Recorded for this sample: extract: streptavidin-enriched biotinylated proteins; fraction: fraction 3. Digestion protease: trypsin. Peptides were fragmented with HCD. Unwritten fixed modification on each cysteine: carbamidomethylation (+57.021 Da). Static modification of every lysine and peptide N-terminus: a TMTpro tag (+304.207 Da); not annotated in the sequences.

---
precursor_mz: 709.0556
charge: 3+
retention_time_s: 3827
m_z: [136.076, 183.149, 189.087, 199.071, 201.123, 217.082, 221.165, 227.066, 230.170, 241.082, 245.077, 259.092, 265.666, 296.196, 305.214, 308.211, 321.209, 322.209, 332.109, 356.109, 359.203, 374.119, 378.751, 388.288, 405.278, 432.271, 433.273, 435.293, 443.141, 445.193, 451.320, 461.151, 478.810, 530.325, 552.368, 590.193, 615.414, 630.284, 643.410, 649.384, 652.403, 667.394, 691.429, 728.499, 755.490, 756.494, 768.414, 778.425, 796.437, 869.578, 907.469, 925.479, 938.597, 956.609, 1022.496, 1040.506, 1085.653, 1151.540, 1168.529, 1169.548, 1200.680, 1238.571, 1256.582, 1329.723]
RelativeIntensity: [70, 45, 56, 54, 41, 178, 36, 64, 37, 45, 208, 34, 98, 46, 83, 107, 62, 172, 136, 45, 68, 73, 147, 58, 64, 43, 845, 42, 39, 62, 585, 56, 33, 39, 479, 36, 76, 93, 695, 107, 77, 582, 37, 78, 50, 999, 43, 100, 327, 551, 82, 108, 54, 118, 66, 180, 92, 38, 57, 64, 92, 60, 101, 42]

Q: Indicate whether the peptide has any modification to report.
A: No, nothing to report.

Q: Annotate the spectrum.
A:
451.32,y(1)
552.37,y(2)
667.39,y(3)
796.44,y(4)
925.48,y(5)
1040.51,y(6)
1169.55,y(7)
1256.58,y(8)
433.27,b(1)
530.33,b(2)
643.41,b(3)
756.49,b(4)
869.58,b(5)
956.61,b(6)
1085.65,b(7)
1200.68,b(8)
1329.72,b(9)
649.38,y(3)-18
778.43,y(4)-18
907.47,y(5)-18
1022.50,y(6)-18
1151.54,y(7)-18
1238.57,y(8)-18
938.60,b(6)-18
405.28,a(1)
615.41,a(3)
728.50,a(4)
189.09,internal-SE-28
199.07,internal-SE-18
201.12,internal-LS
217.08,internal-SE
227.07,internal-ED-18
241.08,internal-EE-18
245.08,internal-ED
259.09,internal-EE
332.11,internal-SED
356.11,internal-EDE-18
374.12,internal-EDE
445.19,internal-LSED
461.15,internal-SEDE
305.21,whole tag

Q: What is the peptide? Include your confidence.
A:
  QPLLLSEDEEDTK | almost certain

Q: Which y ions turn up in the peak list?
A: y1, y2, y3, y4, y5, y6, y7 and y8.

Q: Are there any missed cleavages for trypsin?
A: No.

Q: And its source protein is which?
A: Eukaryotic translation initiation factor 3 subunit C (Eif3c, Q8R1B4), residues 34 to 46.

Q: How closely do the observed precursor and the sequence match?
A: Taking 709.0555 as the calculated m/z, the error equals +0.1 ppm.